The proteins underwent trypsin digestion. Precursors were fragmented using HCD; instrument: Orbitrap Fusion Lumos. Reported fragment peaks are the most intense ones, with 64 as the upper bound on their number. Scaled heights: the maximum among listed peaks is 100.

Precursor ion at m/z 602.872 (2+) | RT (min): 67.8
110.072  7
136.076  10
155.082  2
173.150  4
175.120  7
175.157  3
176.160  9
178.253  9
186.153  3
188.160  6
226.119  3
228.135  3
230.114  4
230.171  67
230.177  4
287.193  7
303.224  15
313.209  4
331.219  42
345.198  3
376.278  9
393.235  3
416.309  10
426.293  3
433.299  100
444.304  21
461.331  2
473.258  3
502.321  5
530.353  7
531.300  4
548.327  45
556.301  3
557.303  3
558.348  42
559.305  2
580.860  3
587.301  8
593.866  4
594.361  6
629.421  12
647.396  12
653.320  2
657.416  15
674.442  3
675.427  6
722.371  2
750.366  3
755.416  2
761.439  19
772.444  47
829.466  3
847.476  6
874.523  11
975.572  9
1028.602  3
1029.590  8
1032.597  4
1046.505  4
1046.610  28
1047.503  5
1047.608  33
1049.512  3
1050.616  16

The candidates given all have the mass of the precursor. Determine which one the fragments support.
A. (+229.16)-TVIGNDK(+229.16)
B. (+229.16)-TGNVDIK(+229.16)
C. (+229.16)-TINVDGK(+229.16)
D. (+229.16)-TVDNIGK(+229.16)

Answer: C
Matched b and y ions stand at 4 for A, 4 for B, 12 for C and 6 for D.

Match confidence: 99%
Labelled peaks: 376.28: y1 +K(+229.16) | 433.30: y2 +G | 548.33: y3 +D | 647.40: y4 +V | 761.44: y5 +N | 874.52: y6 +I | 331.22: b1 +(+229.16)-T | 444.30: b2 +I | 558.35: b3 +N | 657.42: b4 +V | 772.44: b5 +D | 829.47: b6 +G | 531.30: y3-NH3 | 426.29: b2-H2O | 755.42: b5-NH3 | 303.22: a1 | 416.31: a2 | 530.35: a3 | 629.42: a4 | 593.87: precursor-H2O 2+ | 594.36: precursor-NH3 2+ | 228.14: int(IN) | 230.17: tag ion